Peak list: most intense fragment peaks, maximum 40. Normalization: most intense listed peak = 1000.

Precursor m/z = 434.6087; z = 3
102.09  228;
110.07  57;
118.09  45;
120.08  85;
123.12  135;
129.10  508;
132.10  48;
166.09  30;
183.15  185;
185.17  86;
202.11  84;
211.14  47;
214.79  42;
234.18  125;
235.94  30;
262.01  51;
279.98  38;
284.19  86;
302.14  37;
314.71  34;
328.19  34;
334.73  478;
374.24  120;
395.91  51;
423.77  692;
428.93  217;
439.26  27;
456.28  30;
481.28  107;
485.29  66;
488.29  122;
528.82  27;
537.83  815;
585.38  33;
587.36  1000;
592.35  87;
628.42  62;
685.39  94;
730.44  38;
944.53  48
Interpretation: KVIDVGRRFLV (prob. 0.99)
Modified residues: none; Molecular formula: C60H104N18O14; Theoretical neutral mass: 1300.7979 Da; Intensity explained: 54%; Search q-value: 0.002
Identified fragments:
y1	118.09
y6++	374.24
y7++	423.77
y8++	481.28
y9++	537.83
y10++	587.36
b4	456.28
y6-NH3	730.44
y8-NH3	944.53
y9-H2O++	528.82
b2-NH3	211.14
b4-NH3	439.26
precursor-NH3+++	428.93
internal VID	328.19
immonium F	120.08

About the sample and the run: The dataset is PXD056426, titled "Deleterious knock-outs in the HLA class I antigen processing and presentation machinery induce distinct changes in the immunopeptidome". Source organism: Homo sapiens. Sample details: strain: HAP1; material: cultured cells; extract: HLA class I immunopeptides (W6/32 immunoprecipitation). Undigested sample; no protease applied. Run on Q Exactive HF, fragmented with HCD.